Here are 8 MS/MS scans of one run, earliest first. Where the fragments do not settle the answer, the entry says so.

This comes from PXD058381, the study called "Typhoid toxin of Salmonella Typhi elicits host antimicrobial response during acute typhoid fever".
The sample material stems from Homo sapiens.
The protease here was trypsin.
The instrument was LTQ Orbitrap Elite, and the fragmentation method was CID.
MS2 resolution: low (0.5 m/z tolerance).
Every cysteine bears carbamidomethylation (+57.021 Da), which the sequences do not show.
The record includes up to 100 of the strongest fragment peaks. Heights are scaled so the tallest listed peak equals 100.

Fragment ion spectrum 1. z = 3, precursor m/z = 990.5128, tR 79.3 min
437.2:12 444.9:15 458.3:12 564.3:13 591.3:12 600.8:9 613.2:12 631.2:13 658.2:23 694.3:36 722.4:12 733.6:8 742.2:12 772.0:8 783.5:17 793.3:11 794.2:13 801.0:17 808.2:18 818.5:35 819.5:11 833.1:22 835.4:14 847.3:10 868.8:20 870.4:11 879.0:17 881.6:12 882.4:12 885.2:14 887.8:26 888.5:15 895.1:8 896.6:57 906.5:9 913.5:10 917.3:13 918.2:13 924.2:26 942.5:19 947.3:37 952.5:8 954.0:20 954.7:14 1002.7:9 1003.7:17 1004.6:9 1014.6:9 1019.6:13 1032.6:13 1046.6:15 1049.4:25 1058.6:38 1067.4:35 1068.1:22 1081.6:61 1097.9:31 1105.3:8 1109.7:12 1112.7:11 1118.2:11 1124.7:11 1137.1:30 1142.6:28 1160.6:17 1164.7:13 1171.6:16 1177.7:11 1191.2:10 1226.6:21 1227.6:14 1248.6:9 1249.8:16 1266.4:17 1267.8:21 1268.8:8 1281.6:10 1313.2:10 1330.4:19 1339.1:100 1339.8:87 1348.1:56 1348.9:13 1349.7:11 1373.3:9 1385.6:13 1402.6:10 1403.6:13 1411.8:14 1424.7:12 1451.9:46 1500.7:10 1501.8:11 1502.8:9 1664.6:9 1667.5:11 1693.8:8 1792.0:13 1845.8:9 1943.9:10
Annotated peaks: y5 at 631.2, y7 at 881.6, y9 at 1081.6, y10 at 1267.8, y12 at 1451.9, y16(2+) at 947.3, y18(2+) at 1032.6, y19(2+) at 1068.1, y20(2+) at 1124.7, b8 at 722.4, b9 at 835.4, b10 at 906.5, b11 at 1019.6, b13 at 1177.7, b24(2+) at 1226.6, b26(2+) at 1348.1, b7-H2O at 591.3, b11-NH3 at 1002.7, b12-H2O at 1058.6, b24(3+) or b9-NH3 at 818.5, y22(2+) or y10-H2O at 1249.8, y10 isotope at 1268.8
Sequence: QAAGSGHLLALGTPEN(deam)PSWLSLHLQDQK (prob. 0.50) or QAAGSGHLLALGTPENPSWLSLHLQDQK as its M+1 isotope (prob. 0.35)
Either deamidation, or the instrument picked a heavier isotope.
Organism: Homo sapiens

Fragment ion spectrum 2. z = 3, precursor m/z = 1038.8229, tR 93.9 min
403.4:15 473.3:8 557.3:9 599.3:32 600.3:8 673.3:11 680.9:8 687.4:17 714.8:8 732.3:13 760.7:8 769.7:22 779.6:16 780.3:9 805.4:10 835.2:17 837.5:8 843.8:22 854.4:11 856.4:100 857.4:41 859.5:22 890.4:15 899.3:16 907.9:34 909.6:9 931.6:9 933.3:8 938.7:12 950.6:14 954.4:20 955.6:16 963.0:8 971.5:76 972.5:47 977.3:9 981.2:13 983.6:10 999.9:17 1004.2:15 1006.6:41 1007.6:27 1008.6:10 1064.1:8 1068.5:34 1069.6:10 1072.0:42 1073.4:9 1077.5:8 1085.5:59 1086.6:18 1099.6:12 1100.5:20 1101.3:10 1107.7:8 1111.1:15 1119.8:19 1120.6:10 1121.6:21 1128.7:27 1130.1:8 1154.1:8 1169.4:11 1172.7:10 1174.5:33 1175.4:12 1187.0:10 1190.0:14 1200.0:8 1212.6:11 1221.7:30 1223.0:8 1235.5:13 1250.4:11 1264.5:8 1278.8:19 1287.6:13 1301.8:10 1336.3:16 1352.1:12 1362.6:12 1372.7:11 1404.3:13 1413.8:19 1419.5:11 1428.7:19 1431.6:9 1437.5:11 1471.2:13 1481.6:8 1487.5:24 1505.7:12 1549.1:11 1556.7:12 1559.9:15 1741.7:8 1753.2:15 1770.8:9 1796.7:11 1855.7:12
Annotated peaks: y3 at 403.4, y5 at 599.3, y7 at 856.4, y8 at 971.5, y9 at 1099.6, y15(2+) at 843.8, y16(2+) at 907.9, y19(2+) at 1072.0, y20(2+) at 1128.7, y21(2+) at 1221.7, y22(2+) at 1278.8, y25(2+) at 1437.5, b6 at 673.3, b7 at 859.5, b9 at 1085.5, b10 at 1172.7, b12 at 1428.7, b13 at 1556.7, b20(2+) at 1130.1, y18-H2O(2+) at 1006.6, b9-NH3 at 1068.5, b14-H2O(2+) at 805.4, b25-H2O(2+) at 1404.3, b8-H2O or y8-NH3 at 954.4, y24(2+) or y12-H2O at 1372.7, y5 isotope at 600.3, y7 isotope at 857.4, b9-NH3 isotope at 1069.6, b9 isotope at 1086.6
Sequence: LQETSNWLLSQQQAD(-h2o)GSFQDPCPVLDR (prob. 0.45) or LQETSNWLLSQQQADGS(-h2o)FQDPCPVLDR (prob. 0.35)
Too few site-determining ions to place the modification firmly.
Organism: Homo sapiens

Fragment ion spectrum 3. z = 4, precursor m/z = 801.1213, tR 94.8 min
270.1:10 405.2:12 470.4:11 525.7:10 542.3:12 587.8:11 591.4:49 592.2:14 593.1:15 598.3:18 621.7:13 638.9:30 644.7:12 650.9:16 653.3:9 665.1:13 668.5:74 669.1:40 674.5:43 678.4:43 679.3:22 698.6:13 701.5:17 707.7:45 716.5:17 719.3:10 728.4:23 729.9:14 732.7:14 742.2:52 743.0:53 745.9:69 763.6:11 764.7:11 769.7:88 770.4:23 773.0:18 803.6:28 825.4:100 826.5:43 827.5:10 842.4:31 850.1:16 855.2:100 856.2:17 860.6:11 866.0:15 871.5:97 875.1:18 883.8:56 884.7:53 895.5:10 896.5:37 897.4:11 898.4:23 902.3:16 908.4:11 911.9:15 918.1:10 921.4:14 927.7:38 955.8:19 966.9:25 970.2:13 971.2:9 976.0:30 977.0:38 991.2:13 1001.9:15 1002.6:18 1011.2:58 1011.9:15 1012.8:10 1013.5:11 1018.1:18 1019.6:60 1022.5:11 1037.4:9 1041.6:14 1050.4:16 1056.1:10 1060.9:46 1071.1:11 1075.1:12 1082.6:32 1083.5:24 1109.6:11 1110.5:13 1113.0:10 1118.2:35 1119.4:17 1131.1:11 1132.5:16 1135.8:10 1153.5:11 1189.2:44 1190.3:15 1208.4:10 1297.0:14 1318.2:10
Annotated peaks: nothing assigned
Sequence: none found

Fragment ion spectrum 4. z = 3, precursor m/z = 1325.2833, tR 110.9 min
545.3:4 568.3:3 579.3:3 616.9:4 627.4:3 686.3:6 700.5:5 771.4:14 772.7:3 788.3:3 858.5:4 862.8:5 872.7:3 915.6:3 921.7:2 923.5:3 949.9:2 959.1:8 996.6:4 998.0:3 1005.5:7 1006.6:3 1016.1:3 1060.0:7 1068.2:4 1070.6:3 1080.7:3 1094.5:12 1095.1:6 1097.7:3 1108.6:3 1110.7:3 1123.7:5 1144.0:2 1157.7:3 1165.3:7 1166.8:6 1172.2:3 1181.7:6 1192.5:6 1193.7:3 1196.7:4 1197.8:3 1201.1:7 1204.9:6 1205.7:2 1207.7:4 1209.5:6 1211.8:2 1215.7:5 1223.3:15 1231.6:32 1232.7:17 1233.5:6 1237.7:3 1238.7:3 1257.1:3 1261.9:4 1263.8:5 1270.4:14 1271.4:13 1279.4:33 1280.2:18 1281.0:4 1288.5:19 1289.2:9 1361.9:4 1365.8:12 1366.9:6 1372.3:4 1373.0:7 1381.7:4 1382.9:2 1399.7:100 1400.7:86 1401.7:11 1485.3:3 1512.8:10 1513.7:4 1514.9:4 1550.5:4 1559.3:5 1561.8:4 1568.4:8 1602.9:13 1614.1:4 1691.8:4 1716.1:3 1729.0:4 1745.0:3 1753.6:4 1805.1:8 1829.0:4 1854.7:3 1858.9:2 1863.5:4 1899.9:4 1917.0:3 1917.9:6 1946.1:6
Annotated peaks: y5 at 545.3, y7 at 771.4, y8 at 858.5, y9 at 1005.5, y11 at 1231.6, y13 at 1399.7, y14 at 1512.8, y34(2+) at 1805.1, b13 at 1365.8, b15 at 1561.8, b18 at 1917.0, b18(2+) at 959.1, b24(2+) at 1288.5, b26(2+) at 1372.3, b28(2+) at 1485.3, y13-H2O at 1381.7, b24-H2O(2+) at 1279.4, y9 isotope at 1006.6, y11 isotope at 1232.7, b13 isotope at 1366.9, y13-H2O isotope at 1382.9, y13 isotope at 1400.7
Sequence: LHDN(-nh3)QNGWSGDSAPVELILSDETLPAPEFSPEPESGR (prob. 0.15) or LHDNQN(-nh3)GWSGDSAPVELILSDETLPAPEFSPEPESGR (prob. 0.15) or LHDNQ(-nh3)NGWSGDSAPVELILSDETLPAPEFSPEPESGR (prob. 0.05)
Too few site-determining ions to place the modification firmly.

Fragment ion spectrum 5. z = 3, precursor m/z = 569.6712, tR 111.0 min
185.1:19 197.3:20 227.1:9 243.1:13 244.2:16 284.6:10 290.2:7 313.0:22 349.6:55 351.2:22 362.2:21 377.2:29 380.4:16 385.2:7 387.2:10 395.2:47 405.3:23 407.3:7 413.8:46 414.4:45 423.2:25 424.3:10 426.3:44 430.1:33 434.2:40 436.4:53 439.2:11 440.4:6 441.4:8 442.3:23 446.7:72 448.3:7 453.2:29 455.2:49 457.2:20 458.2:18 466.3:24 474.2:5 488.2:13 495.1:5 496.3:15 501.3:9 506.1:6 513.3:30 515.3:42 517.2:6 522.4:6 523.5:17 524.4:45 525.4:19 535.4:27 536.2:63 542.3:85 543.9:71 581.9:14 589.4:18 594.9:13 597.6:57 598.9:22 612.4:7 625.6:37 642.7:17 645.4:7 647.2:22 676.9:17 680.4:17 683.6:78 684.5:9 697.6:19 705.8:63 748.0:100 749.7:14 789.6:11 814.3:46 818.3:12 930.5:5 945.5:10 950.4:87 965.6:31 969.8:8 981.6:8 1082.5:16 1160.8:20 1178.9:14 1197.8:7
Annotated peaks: y7(2+) at 441.4, y10(3+) at 385.2, y11(2+) at 625.6, y14(2+) at 789.6, b4 at 457.2, b10 at 1082.5, b10(2+) at 542.3, b4-H2O at 439.2
Sequence: KEAKPAISEKVQIHK as its M+1 isotope (prob. 0.55)

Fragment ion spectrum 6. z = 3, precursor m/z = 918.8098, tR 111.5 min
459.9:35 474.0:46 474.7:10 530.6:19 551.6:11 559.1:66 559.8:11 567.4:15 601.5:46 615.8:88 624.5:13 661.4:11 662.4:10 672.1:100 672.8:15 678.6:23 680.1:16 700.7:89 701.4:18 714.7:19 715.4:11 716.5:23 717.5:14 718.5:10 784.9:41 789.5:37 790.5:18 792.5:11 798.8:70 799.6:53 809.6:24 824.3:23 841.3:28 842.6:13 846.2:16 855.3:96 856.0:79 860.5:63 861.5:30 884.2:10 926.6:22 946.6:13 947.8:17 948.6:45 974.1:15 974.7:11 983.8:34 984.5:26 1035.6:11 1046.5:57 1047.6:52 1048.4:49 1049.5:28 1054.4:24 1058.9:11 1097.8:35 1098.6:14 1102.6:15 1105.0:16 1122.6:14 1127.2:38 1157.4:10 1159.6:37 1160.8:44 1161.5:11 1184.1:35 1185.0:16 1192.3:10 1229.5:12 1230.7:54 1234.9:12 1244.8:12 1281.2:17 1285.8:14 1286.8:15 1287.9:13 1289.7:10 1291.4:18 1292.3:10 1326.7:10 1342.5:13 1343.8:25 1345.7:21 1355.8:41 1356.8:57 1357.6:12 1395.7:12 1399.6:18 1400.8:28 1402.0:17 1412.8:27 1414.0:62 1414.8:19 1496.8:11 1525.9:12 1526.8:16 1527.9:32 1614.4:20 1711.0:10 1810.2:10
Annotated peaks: y7 at 789.5, y8 at 860.5, y9 at 1046.5, y10 at 1159.6, y12 at 1355.8, y12(2+) at 678.6, y13 at 1412.8, y14 at 1525.9, y20(2+) at 1102.6, b8 at 946.6, b8(2+) at 474.0, b10(2+) at 559.1, b12(2+) at 672.1, b13(2+) at 700.7, b14 at 1496.8, b15(2+) at 798.8, b16(2+) at 855.3, b18(2+) at 983.8, b20(2+) at 1097.8, b16-H2O(2+) at 846.2, b18-H2O(2+) at 974.7, y7 isotope at 790.5, y8 isotope at 861.5
Sequence: ERGPE(-h2o)EEHLGILGPVIWAEVGDTIR (prob. 0.45) or E(-h2o)RGPEEEHLGILGPVIWAEVGDTIR (prob. 0.35) or ERGPEE(-h2o)EHLGILGPVIWAEVGDTIR (prob. 0.05)
Too few site-determining ions to place the modification firmly.
Organism: Homo sapiens

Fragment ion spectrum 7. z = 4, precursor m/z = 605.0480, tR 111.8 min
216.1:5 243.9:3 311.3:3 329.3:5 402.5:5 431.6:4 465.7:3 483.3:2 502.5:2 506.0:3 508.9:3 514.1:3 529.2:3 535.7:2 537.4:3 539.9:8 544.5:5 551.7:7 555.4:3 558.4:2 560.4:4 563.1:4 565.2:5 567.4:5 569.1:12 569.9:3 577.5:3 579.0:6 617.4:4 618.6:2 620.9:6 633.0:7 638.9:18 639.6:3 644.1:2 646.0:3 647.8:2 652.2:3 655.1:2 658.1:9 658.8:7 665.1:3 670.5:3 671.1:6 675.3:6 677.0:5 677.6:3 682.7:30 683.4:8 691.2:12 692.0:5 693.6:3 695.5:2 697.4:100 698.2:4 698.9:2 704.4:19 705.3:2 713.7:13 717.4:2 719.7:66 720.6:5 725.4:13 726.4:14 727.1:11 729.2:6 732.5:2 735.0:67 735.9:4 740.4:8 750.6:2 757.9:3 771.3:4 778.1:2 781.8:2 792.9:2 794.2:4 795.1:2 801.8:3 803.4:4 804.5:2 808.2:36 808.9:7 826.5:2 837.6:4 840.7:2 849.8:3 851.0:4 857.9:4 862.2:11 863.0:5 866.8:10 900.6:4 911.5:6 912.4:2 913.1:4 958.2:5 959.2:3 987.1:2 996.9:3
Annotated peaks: y5 at 567.4, y17(3+) at 638.9, y18(3+) at 682.7, y19(3+) at 725.4, y13(2+) or b20(3+) at 719.7
Sequence: SGVQMNTNFFHESGLEAHVALK as its M+1 isotope (prob. 0.85)
PTMs: none
Monoisotopic mass: 2415.1641 Da
Cleavages seen: 4 of 21
Organism: Homo sapiens

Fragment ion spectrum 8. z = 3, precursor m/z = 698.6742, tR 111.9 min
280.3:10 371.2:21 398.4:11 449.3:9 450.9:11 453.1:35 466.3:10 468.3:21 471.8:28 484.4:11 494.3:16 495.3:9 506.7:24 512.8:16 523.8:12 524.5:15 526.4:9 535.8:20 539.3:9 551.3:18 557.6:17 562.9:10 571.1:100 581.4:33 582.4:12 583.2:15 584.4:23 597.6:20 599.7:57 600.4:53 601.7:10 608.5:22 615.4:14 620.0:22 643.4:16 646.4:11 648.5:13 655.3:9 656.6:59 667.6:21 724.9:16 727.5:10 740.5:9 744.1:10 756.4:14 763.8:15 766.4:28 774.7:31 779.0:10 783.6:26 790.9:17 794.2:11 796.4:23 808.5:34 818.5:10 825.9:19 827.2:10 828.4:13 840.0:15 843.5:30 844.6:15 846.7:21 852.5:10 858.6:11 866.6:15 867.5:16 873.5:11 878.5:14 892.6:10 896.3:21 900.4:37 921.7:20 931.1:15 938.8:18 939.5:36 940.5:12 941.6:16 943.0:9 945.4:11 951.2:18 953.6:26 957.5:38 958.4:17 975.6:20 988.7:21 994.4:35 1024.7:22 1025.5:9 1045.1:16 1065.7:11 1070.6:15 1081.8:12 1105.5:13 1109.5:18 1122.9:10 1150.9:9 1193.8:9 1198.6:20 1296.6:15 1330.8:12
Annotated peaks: y4 at 468.3, y9 at 953.6, y10 at 1024.7, b5 at 643.4, b7 at 843.5, b8 at 957.5, b9 at 1070.6, b9(2+) at 535.8, b10(2+) at 571.1, b11 at 1198.6, b11(2+) at 599.7, b12(2+) at 656.6, b14(2+) at 756.4, b17(2+) at 931.1, y15-H2O(2+) at 774.7, b8-H2O at 939.5, y15(2+) or y7 at 783.6, b7 isotope at 844.6, b8 isotope at 958.4
Sequence: (fo)-FDHTNSLNIAGLSLDFSSK (prob. 0.55) or FDHTNS(fo)LNIAGLSLDFSSK (prob. 0.15)
Too few site-determining ions to place the modification firmly.